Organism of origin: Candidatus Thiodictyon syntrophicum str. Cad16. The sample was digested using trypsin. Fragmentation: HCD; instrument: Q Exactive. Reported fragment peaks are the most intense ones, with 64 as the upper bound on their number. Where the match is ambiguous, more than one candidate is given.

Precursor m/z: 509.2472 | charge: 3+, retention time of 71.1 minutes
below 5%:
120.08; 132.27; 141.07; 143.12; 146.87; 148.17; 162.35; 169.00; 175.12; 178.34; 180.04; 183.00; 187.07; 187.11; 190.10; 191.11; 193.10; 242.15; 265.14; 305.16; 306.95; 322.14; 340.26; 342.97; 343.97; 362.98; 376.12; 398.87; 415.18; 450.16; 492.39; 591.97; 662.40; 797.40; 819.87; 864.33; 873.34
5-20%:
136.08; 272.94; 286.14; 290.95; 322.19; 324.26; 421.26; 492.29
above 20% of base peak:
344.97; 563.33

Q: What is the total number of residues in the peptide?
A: The peptide has 14 residues.

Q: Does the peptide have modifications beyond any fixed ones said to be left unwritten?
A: None.

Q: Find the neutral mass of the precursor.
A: The expression (m/z − 1.00728) × 3 evaluates to 1524.720 Da.

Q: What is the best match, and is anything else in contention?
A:
1) ADVEGYNDVAAVFR (confidence 0.99)

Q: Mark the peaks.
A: y1 +R at 175.12, y2 +F at 322.19, y3 +V at 421.26, y4 +A at 492.29, y5 +A at 563.33, y6 +V at 662.40, b2 +AD at 187.07, b3 +V at 286.14, b4 +E at 415.18, b8 at 864.33, y2-NH3 at 305.16, int(VAA) at 242.15, int(GYND) at 450.16, imm. F at 120.08, imm. Y at 136.08

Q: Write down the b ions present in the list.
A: b2, b3, b4 and b8.

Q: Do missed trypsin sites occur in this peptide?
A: None.

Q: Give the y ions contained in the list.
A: y1, y2, y3, y4, y5 and y6.